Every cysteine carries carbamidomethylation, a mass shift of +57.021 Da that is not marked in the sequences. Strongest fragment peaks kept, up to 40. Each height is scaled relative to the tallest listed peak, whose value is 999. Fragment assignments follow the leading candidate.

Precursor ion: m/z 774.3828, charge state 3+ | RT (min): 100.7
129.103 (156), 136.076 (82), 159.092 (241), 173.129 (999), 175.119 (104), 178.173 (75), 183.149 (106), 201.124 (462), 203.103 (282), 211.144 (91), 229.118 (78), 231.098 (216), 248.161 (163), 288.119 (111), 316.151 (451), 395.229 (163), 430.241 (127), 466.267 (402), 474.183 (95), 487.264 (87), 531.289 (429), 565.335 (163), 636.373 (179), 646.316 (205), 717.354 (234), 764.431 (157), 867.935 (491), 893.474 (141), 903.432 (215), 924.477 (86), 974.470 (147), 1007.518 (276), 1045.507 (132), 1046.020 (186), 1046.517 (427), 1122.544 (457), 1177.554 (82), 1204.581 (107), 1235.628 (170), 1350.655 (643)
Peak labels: 129.103 [y_1-H2O]; 203.103 [a_2]; 231.098 [b_2]; 288.119 [b_3]; 474.183 [b_5]; 717.354 [y_12^2]; 924.477 [y_16^2]; 1046.020 [y_19^2]; 1046.517 [y_19^2 M+1]
Possible sequences:
  TEGGETLTVKEDQIFSMNPPK: 60%

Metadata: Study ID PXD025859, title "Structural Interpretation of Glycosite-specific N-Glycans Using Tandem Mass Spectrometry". Proteolytic enzyme: trypsin. The measurements used Orbitrap Fusion Lumos as the mass spectrometer and HCD for fragmentation.